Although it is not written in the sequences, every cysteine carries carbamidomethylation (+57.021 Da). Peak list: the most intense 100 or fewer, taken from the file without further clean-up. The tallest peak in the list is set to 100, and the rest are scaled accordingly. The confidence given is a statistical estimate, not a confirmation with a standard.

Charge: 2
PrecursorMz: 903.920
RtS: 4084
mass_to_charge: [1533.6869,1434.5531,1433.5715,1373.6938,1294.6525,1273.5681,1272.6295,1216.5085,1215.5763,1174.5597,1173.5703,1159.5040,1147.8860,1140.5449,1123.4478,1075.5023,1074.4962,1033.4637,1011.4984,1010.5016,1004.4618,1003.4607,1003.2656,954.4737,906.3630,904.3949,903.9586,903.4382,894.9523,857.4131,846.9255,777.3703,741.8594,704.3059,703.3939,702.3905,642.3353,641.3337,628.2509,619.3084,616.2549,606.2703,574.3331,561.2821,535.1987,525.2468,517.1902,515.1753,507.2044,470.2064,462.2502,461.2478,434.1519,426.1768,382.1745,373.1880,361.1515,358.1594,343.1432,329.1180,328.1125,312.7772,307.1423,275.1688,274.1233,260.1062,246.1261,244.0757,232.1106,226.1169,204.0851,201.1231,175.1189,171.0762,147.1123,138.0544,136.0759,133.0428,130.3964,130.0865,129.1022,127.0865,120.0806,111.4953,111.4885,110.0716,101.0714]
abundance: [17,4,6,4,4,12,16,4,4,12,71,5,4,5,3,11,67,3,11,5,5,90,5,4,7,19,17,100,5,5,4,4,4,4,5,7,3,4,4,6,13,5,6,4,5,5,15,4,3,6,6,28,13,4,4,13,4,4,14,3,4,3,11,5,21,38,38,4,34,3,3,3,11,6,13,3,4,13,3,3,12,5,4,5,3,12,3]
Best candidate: CICTVVAPEQNLCSR
Chance of being right: 0.99
Close rivals: none
PTMs: only the fixed ones
Share of listed intensity explained: 44%
Bonds covered: 8 of 14
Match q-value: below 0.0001
From protein: Noelin-3 (OLFM3, Q96PB7)
Position in protein: 65-79
Measured neutral mass: 1805.825 Da
Residues whose order the peaks leave open: C1-I2, P8-E9, Q10-S14
Annotated peaks: 175.1189 is y1, 777.3703 is y6, 1003.4607 is y8, 1074.4962 is y9, 1173.5703 is y10, 1272.6295 is y11, 1373.6938 is y12, 1533.6869 is y13, 274.1233 is b2, 434.1519 is b3, 535.1987 is b4, 517.1902 is b4-H2O, 616.2549 is b5-H2O, 133.0428 is a1, 246.1261 is a2, 507.2044 is a4, 201.1231 is int. TV, 343.1432 is int. CTV-H2O, 361.1515 is int. CTV, 101.0714 is imm. Q, 1004.4618 is y8 iso1, 1075.5023 is y9 iso1

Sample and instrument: Species: Homo sapiens. Experimental condition: material: tumor tissue; clinical group: adamantinomatous craniopharyngioma. Peptides were produced with trypsin as the protease. Recorded with HCD fragmentation (instrument: Q Exactive Plus).